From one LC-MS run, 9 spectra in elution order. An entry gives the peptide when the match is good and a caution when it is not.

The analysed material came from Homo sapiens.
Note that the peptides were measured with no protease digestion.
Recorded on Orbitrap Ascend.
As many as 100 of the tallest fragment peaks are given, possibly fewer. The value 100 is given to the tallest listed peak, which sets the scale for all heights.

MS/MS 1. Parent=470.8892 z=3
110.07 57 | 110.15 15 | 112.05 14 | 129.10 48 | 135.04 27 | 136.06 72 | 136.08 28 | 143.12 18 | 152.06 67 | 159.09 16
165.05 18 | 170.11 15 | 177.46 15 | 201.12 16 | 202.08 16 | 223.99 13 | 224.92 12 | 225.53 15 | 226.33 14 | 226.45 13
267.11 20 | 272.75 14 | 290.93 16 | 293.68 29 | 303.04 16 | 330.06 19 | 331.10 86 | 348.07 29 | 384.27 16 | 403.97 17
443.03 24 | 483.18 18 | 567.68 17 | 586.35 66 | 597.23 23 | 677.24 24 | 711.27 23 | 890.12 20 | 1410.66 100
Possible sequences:
1. HETDNNNPKRW 0.95
Elemental formula: C59H87N21O20 | Mass error: +1.5 ppm | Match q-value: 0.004 | From protein: Teashirt homolog 3 (TSHZ3, Q63HK5) | Stretches of unproven order: H1-E2, T3-D4, P8-W11
Labelled peaks: 586.35 -> y4; 293.68 -> y4++; 267.11 -> b2 +HE; 483.18 -> b4 +TD; 597.23 -> b5 +N; 711.27 -> b6 +N; 1410.66 -> precursor; 110.07 -> imm(H); 159.09 -> imm(W)

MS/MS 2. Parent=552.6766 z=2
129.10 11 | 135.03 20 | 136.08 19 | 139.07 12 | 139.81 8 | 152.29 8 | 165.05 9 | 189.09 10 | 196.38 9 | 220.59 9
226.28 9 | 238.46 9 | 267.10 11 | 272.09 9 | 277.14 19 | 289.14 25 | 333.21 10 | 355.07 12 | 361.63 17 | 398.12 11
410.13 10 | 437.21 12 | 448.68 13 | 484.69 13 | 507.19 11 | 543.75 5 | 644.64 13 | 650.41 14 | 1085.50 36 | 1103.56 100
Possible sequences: no peptide assigned

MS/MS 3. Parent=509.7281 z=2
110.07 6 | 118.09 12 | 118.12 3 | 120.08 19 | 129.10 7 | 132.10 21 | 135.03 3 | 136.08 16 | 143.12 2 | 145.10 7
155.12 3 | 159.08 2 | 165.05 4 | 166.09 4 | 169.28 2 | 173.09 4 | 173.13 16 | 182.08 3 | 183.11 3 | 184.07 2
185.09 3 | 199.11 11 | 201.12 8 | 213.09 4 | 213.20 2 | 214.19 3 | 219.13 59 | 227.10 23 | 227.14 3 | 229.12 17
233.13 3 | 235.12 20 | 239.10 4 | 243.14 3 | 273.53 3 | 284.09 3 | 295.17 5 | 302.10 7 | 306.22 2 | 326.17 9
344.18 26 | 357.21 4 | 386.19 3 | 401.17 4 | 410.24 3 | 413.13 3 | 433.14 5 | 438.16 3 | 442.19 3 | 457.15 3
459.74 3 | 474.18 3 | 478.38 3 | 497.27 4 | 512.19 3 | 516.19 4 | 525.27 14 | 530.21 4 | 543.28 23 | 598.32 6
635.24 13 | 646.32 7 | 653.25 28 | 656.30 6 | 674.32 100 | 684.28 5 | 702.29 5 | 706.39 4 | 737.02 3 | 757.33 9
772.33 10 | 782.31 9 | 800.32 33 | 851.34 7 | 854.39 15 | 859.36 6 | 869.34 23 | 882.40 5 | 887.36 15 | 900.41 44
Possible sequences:
1. HPSESDFSL 0.75
Labelled peaks: 132.10 -> y1 +L; 219.13 -> y2 +S; 235.12 -> b2 +HP; 653.25 -> b6; 800.32 -> b7 +F; 887.36 -> b8 +S; 201.12 -> y2-H2O; 635.24 -> b6-H2O; 782.31 -> b7-H2O; 869.34 -> b8-H2O; 772.33 -> a7; 859.36 -> a8; 401.17 -> int. PSES; 516.19 -> int. PSESD; 110.07 -> imm(H); 120.08 -> imm(F)
Another precursor seems to contribute: KLDADMPEV (2+, m/z 509.25): 118.09 -> y1; 344.18 -> y3; 357.21 -> b3; 543.28 -> b5; 674.32 -> b6; 900.41 -> b8

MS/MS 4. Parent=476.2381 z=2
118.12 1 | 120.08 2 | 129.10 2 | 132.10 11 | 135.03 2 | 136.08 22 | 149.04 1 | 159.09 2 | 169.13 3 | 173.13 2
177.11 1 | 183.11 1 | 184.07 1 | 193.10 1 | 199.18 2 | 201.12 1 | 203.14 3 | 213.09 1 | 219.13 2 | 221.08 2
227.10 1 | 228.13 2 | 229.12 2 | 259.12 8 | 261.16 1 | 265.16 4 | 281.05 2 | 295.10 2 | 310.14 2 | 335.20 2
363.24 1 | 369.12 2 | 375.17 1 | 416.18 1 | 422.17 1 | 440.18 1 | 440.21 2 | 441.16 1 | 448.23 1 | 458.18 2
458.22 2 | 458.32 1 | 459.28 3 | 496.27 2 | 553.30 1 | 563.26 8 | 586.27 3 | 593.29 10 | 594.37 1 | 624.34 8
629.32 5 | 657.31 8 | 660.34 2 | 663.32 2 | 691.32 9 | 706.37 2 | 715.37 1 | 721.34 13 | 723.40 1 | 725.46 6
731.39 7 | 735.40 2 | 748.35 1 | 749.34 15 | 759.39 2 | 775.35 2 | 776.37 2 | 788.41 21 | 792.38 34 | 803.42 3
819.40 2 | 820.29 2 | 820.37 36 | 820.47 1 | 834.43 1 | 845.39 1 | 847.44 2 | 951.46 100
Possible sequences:
1. YGARDWAL 0.98
Elemental formula: C44H62N12O12 | Mass error: +0.7 ppm | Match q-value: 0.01 | From protein: Actin-related protein 5 (ACTR5, Q9H9F9) | Stretches of unproven order: none
Labelled peaks: 132.10 -> y1 +L; 203.14 -> y2 +A; 660.34 -> y5 +RDW; 731.39 -> y6 +A; 788.41 -> y7 +G; 448.23 -> b4; 563.26 -> b5 +D; 749.34 -> b6 +W; 375.17 -> b6++; 820.37 -> b7 +A; 193.10 -> a2; 721.34 -> a6; 792.38 -> a7; 951.46 -> precursor; 136.08 -> imm(Y); 159.09 -> imm(W)

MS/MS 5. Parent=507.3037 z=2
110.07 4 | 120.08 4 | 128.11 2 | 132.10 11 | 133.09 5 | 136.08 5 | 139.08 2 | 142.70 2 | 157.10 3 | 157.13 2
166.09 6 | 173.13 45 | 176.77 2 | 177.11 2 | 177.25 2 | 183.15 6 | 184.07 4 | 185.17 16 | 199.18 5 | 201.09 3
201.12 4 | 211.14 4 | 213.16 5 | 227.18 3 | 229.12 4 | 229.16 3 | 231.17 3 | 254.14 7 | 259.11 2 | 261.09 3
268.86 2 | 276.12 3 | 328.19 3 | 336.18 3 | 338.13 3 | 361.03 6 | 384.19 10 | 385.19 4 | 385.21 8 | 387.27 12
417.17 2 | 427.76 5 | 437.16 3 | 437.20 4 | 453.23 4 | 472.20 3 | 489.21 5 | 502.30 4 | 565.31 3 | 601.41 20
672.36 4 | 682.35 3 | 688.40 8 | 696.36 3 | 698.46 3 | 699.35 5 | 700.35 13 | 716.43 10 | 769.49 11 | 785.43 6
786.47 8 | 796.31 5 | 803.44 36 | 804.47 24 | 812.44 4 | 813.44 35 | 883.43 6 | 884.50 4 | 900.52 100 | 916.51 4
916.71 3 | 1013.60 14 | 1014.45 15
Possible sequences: none found

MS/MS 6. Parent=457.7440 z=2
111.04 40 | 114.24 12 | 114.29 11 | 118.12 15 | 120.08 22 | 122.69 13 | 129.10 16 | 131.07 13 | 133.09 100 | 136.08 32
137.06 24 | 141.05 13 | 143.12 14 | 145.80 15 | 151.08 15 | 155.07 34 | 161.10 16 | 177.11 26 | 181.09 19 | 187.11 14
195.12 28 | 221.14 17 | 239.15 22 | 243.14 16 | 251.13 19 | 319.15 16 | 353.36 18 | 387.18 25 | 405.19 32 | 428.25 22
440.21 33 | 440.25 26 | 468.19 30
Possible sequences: unidentified

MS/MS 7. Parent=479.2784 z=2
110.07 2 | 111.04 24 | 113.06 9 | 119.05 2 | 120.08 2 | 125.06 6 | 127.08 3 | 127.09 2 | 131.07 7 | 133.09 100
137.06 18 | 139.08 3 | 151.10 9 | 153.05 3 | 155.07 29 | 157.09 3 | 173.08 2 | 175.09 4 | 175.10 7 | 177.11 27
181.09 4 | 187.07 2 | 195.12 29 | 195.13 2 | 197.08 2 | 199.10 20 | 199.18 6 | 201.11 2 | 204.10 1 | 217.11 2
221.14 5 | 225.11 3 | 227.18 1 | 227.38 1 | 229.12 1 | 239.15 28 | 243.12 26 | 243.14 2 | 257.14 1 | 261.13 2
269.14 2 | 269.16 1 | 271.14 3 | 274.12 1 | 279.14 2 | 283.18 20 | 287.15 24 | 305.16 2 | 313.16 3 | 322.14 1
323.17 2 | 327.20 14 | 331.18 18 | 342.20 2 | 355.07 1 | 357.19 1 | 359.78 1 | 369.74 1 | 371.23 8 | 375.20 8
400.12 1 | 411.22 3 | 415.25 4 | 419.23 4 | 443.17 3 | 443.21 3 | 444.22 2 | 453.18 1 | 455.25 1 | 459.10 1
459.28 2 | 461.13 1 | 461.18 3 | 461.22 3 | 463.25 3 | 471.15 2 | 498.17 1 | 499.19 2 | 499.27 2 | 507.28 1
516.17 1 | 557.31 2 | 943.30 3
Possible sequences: unidentified

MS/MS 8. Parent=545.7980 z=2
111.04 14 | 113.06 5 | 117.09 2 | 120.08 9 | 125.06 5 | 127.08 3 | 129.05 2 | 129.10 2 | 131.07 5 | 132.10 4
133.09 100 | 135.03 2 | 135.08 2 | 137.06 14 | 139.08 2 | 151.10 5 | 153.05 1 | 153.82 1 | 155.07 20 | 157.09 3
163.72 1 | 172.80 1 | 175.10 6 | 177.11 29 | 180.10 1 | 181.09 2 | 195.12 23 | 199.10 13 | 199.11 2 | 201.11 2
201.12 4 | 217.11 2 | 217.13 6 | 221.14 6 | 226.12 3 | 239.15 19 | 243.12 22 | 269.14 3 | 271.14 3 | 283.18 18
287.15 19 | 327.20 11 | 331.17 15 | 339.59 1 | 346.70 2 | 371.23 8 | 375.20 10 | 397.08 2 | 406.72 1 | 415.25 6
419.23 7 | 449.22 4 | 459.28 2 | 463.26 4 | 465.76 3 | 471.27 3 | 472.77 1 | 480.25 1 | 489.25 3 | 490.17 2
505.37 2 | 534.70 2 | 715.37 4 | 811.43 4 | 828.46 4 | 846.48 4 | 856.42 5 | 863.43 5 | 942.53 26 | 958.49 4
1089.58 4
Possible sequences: unknown

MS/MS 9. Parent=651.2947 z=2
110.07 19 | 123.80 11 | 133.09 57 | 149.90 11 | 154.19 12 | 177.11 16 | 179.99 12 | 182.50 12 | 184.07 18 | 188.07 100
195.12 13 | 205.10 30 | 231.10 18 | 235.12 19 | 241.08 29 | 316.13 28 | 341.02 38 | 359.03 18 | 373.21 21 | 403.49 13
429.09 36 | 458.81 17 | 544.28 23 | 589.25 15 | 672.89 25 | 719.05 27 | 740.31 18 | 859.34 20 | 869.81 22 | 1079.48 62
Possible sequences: no reliable match